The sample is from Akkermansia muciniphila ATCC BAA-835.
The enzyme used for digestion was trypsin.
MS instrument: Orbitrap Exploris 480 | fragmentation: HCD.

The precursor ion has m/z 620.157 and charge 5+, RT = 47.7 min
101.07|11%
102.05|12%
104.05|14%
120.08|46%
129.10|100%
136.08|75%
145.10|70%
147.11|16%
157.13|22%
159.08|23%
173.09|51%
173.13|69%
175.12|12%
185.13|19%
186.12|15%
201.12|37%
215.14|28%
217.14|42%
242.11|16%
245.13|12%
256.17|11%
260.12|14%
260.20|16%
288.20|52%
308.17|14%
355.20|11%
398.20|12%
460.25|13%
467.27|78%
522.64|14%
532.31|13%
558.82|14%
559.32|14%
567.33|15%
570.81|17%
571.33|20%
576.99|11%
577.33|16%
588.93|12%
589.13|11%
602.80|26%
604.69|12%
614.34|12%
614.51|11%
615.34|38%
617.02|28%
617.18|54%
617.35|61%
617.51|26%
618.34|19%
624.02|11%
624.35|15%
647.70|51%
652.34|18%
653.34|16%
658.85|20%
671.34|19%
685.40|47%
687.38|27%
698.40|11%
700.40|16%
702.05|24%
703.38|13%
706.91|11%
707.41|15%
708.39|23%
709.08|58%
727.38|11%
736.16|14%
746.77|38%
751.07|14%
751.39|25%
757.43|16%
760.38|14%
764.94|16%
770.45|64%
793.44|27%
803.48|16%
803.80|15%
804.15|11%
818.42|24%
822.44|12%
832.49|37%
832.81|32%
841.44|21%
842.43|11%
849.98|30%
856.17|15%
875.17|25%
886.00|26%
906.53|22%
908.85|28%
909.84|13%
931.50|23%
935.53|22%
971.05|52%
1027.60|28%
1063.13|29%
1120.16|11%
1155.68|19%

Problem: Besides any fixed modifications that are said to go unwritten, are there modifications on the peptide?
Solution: The answer is no.

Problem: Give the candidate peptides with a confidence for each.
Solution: TASITGASVALAIAVNKLVAEGKLAESPMKR
Match probability: 0.99

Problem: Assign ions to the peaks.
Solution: a2 at 145.10, y22+++ at 770.45, y20+++ at 709.08, y18++ at 971.05, y18+++ at 647.70, b2 at 173.09, y19+++ at 685.40, y21+++ at 746.77, y24+++ at 832.49, y20++ at 1063.13, y27+++ at 908.85, y19++ at 1027.60, y16++ at 886.00, y26+++ at 875.17, y7 at 818.42, y8 at 931.50, y13++ at 708.39, y17++ at 935.53, b10-H2O at 841.44, y12++ at 658.85, b8-H2O at 671.34, y5 at 618.34, y23+++ at 803.48, y14++ at 764.94, b3-H2O at 242.11, y17+++ M+1 at 624.35, y10++ M+1 at 559.32, b3 at 260.12, imm(M) at 104.05, y10++ at 558.82, y1 at 175.12, imm(E) at 102.05, y17+++ at 624.02, int ALA at 256.17, b4-H2O at 355.20

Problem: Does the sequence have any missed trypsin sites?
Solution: After K17, K23 and K30; 3 in total.